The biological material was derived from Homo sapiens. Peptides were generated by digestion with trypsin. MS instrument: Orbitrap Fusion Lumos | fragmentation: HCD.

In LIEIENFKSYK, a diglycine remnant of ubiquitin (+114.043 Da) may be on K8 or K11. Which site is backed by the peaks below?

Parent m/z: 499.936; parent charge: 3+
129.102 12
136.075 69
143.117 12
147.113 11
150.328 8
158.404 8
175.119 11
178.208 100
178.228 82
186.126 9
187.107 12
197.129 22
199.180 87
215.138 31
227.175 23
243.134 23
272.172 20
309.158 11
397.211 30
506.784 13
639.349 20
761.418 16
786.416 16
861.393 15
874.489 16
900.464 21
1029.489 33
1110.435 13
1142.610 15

On the basis of y1 at 147.113 and y3 at 397.211, the site that fits is K8, not K11. With the modification at K8, the peptide reads LIEIENFK(+114.04)SYK.

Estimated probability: 0.99
Identified fragments: y1 = 147.113; y3 = 397.211; y4 = 639.349; y5 = 786.416; y6 = 900.464; y7 = 1029.489; b2 = 227.175; y1-H2O = 129.102; a2 = 199.180; int IE-CO = 215.138; int IE = 243.134; imm. Y = 136.075